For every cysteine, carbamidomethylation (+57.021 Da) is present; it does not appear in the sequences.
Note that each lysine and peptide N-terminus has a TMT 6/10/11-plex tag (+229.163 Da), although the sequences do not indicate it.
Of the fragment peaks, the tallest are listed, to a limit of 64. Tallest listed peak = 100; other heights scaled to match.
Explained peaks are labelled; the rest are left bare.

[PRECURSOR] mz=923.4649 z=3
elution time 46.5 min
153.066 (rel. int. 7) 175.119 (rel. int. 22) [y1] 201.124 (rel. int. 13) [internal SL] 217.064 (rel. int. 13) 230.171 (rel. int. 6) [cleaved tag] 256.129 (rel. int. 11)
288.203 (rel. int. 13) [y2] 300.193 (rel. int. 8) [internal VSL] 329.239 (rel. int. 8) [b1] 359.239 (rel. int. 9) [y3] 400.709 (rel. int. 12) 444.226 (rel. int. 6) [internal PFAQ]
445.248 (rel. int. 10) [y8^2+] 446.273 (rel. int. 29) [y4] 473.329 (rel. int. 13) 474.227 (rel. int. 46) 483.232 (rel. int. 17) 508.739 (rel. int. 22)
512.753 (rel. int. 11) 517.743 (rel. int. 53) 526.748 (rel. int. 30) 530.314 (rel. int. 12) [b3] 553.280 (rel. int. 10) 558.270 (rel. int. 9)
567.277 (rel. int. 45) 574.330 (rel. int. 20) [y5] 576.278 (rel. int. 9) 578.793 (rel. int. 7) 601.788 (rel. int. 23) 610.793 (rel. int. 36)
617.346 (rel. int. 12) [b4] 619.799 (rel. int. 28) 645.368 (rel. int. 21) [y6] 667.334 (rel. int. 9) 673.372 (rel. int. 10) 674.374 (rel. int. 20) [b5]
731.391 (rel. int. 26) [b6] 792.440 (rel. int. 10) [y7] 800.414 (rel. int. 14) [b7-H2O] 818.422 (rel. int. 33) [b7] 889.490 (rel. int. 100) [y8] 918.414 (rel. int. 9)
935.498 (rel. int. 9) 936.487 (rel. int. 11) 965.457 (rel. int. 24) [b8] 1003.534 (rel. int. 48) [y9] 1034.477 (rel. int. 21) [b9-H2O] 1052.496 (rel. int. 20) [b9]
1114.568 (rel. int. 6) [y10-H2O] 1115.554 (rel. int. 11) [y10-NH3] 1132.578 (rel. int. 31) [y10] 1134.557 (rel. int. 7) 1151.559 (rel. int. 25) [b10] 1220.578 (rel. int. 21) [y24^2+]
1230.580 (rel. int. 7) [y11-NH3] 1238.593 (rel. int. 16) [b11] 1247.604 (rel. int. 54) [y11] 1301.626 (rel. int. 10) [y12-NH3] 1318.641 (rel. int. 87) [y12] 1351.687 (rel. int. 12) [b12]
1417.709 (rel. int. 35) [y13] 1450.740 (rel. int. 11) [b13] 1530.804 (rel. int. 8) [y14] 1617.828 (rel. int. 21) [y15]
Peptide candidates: {"VSNSGGSM[Oxidation]SVSLVADENPFAQSALR": 0.99}
Formula: C113[13C]4H191N32[15N]O42S
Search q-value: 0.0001
Protein match: Gelsolin (Gsn, Q68FP1)
Position in protein: 301-325
Taxon: Rattus norvegicus
Neutral mass: 2767.373 Da

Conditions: Sample organism: Rattus norvegicus. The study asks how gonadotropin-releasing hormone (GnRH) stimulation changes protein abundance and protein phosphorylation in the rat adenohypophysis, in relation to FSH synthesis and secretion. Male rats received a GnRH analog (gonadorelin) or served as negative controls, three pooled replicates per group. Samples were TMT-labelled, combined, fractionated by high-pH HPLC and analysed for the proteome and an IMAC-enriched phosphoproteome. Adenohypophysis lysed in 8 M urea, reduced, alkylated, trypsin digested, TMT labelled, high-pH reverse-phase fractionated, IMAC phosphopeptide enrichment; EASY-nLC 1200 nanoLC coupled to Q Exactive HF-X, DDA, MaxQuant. The sample: material: adenohypophysis; multiplexed conditions: negative control and GnRH (gonadorelin) treated. The proteins underwent trypsin digestion. Ions fragmented via HCD.